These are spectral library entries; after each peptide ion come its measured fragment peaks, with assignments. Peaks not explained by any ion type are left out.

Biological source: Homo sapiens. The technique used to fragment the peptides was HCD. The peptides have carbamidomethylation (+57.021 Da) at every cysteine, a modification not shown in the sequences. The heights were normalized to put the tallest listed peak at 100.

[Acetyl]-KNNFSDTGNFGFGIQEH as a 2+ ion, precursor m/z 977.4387
<pre>
143.118,26.7 a1
156.076,53.6 y1
267.107,12.8 y2-H2O
267.145,8.9 b2-H2O
268.128,29.2 b2-NH3
285.119,22.9 y2
285.155,100.0 b2
382.168,19.9 b3-NH3
395.166,32.8 y3-H2O
396.150,32.3 y3-NH3
399.197,85.3 b3
413.176,43.5 y3
518.273,13.8 a4
526.259,12.4 y4
546.266,70.1 b4
583.280,81.2 y5
730.350,31.1 y6
787.370,99.1 y7
934.442,57.7 y8
1003.408,9.5 b9-NH3
1048.476,12.5 y9
1105.500,57.5 y10
1206.547,60.6 y11
1321.586,50.7 y12
1322.588,52.9 y12 iso1
1390.607,11.8 y13-H2O
1408.613,95.1 y13
1555.672,27.7 y14
1652.729,11.7 b15-NH3
1669.714,33.2 y15
</pre>
Estimated confidence: very high